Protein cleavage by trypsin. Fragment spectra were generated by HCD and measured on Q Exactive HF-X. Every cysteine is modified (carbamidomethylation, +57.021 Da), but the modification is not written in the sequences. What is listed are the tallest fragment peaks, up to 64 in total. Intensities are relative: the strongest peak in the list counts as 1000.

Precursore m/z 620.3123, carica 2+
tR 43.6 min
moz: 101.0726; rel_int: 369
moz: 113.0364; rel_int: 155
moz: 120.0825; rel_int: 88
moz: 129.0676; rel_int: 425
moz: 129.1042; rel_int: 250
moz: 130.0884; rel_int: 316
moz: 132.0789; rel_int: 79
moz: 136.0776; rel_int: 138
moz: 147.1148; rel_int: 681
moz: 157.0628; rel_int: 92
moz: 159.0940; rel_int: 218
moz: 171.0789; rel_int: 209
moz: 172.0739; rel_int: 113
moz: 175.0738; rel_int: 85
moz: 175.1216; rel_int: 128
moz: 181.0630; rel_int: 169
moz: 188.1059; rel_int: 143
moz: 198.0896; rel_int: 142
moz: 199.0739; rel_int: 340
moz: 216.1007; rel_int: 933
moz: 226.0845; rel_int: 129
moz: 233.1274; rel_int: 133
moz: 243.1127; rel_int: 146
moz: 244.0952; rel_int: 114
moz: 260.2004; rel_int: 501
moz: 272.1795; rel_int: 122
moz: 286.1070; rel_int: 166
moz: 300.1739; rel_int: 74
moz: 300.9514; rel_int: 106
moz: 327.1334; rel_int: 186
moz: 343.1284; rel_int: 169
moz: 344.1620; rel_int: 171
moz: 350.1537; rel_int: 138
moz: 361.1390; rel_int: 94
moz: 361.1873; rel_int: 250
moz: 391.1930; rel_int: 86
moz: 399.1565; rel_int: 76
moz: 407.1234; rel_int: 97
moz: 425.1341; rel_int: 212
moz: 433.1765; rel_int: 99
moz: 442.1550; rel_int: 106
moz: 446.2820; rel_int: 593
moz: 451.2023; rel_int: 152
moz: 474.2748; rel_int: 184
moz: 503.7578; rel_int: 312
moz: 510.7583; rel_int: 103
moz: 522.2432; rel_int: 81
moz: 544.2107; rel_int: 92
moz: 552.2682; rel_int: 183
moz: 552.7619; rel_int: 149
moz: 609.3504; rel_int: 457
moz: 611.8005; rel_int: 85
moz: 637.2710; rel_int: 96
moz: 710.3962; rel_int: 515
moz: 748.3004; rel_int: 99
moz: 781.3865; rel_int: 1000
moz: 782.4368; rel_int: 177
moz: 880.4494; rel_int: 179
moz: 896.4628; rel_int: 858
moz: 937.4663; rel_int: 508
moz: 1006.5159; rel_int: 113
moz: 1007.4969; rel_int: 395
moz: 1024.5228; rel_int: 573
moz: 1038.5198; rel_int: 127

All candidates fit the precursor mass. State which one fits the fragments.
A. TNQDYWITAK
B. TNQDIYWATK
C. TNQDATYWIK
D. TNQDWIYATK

Option C.

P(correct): 0.99
Fragment assignments:
147.1148	y1
260.2004	y2
446.2820	y3
609.3504	y4
710.3962	y5
896.4628	y7
1024.5228	y8
216.1007	b2
344.1620	b3
129.1042	y1-H2O
130.0884	y1-NH3
1006.5159	y8-H2O
1007.4969	y8-NH3
503.7578	y8-H2O^2
198.0896	b2-H2O
199.0739	b2-NH3
327.1334	b3-NH3
188.1059	a2
611.8005	p-NH3^2
243.1127	int. NQ
244.0952	int. QD
272.1795	int. WI-CO
300.1739	int. WI
350.1537	int. YW
451.2023	int. TYW
522.2432	int. ATYW
101.0726	imm Q
136.0776	imm Y
159.0940	imm W
Likely co-fragmented peptide: DSTGVCFIGER, charge 2, m/z 620.79; its peaks: y1 175.1216, b4 361.1390, y3 361.1873, y4 474.2748, y7 880.4494, y8 937.4663, y9 1038.5198